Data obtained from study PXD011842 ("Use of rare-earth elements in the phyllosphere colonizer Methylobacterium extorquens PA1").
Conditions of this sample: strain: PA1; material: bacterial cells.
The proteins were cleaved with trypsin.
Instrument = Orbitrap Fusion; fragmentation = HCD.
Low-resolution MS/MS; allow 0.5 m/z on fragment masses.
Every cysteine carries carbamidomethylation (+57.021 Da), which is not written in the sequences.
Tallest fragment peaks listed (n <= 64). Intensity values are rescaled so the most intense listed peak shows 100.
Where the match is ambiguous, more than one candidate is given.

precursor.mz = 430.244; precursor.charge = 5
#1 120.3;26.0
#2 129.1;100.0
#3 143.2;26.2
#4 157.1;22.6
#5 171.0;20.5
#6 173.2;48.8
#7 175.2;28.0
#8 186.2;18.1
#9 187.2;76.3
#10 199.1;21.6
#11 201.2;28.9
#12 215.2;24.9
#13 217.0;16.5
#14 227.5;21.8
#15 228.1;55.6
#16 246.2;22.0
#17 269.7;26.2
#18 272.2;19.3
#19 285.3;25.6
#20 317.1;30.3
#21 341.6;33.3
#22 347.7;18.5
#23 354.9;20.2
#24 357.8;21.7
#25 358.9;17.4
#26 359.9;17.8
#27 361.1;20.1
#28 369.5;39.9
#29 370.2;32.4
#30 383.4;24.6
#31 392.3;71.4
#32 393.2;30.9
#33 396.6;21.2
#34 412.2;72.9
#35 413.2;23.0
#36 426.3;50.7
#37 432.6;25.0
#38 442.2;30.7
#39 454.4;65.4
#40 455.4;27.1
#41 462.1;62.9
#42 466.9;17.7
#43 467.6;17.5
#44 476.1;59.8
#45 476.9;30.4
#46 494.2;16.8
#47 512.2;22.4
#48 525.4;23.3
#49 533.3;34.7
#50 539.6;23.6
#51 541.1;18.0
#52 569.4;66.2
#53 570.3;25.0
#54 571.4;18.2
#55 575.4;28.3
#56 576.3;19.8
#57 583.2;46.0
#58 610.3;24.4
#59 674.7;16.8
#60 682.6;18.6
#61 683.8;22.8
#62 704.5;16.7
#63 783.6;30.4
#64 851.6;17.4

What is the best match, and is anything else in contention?
KAAVRPDLVVDTVTLDHAAR (very high)

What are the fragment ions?
175.2 is y1+, 246.2 is y2+, 454.4 is y4+, 569.4 is y5+, 285.3 is y5++, 783.6 is y7+, 392.3 is y7++, 851.6 is b8+, 426.3 is b8++, 476.1 is b9++, 525.4 is b10++, 583.2 is b11++, 455.4 is y4+ isotope, 570.3 is y5+ isotope

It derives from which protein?
Urease accessory protein UreE (ureE, A0A1S1P7K5), residues 10 to 29.